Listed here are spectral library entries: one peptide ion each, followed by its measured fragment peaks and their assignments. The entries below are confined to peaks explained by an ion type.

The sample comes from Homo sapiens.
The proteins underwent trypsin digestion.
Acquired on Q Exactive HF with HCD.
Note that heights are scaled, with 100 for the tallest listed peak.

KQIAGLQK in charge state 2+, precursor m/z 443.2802
129.10:100.0% = y1-H2O
130.09:17.4% = y1-NH3
147.11:31.7% = y1
239.15:6.5% = b2-H2O
240.13:13.3% = b2-NH3
242.15:8.8% = IAG internal
257.16:11.2% = b2
258.14:9.7% = y2-NH3
275.17:5.2% = y2
434.77:9.8% = precursor-NH3++
445.28:9.2% = y4
516.31:13.7% = y5
629.40:22.5% = y6
740.42:13.2% = y7-NH3
757.46:14.6% = y7
How sure: almost certain, 99%